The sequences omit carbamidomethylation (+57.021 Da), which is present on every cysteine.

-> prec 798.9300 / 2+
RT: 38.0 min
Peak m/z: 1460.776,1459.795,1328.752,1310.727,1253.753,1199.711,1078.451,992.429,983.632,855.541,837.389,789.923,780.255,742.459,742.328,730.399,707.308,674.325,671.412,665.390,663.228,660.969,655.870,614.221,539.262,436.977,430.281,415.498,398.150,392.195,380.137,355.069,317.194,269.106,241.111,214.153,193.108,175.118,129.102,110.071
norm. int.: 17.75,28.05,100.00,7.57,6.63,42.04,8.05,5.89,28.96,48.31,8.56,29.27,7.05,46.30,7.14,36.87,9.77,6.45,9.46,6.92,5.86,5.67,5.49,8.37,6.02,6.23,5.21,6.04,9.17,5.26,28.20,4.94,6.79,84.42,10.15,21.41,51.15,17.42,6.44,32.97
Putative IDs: {"HMESEKLAQILAAR": "99%"}
Calculated mass: 1595.8454 Da | Protein's organism: Homo sapiens | Observed mass: 1595.845 Da | Residues the ladder does not order: S4-E5, Q9-I10
Ions assigned: {"y12": 1328.752, "b2": 269.106, "y8": 855.541, "y7": 742.459, "y11": 1199.711, "y13^2+": 730.399, "imm H": 110.071, "precursor-H2O^2+": 789.923, "y9": 983.632, "b3-H2O": 380.137, "y13": 1459.795, "y1": 175.118, "a2": 241.111, "y6": 671.412, "b3": 398.150, "b7-H2O": 837.389, "b5": 614.221, "y12-H2O": 1310.727, "b6": 742.328, "y3": 317.194, "y12-H2O^2+": 655.870, "y4": 430.281}

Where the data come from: Source species: Homo sapiens. Proteolysis was carried out with trypsin. The fragments were produced by HCD.